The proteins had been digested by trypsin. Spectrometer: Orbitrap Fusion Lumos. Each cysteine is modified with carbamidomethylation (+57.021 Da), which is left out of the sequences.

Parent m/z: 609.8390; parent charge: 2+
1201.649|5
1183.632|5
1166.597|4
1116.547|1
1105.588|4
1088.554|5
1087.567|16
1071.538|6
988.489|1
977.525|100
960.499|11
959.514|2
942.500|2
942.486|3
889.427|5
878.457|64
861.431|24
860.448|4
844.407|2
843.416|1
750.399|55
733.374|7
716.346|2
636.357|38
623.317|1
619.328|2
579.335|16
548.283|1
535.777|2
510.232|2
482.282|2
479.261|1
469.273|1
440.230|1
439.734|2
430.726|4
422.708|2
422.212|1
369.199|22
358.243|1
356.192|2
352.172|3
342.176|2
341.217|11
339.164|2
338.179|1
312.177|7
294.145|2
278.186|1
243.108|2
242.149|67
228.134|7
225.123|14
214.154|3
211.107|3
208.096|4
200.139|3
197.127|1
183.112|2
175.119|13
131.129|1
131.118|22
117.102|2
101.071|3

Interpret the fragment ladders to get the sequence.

For precursor m/z 609.8390 and charge 2+: neutral mass 1217.663 Da.

y series from the C-terminal end, starting value H2O + H+ (19.018):
y1 175.119: +156.101 = R
y2 312.177: +137.058 = H
y3 369.199: +57.022 = G
y4 482.282: +113.083 = L/I
y5 579.335: +97.053 = P
y6 636.357: +57.022 = G
y7 750.399: +114.042 = N
y8 878.457: +128.058 = Q
y9 977.525: +99.068 = V
y10 1105.588: +128.063 = Q
What remains between the final y ion and the whole peptide (MH+)? 113.08 = L/I

With a proton (1.007) as the starting point, the b ladder from the N-terminus reads:
b2 242.149: +241.142 = possibly L/I + Q
b3 341.217: +99.068 = V
b4 469.273: +128.056 = Q

LQVQNGPIGHR matches; calculated mass 1217.663 Da. These steps cannot tell L from I.

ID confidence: high, 99%
Interpreted peaks:
ion	m/z
y1	175.119
y2	312.177
y3	369.199
y4	482.282
y5	579.335
y6	636.357
y7	750.399
y8	878.457
y8^2	439.734
y9	977.525
y10	1105.588
b2	242.149
b3	341.217
b4	469.273
y3-NH3	352.172
y6-NH3	619.328
y7-NH3	733.374
y8-NH3	861.431
y9-NH3	960.499
y10-NH3	1088.554
b2-NH3	225.123
b6-NH3	623.317
a2	214.154
internal-QV-CO	200.139
internal-QV	228.134
internal-QN	243.108
internal-VQN	342.176
internal-QVQ	356.192
Imm-Q	101.071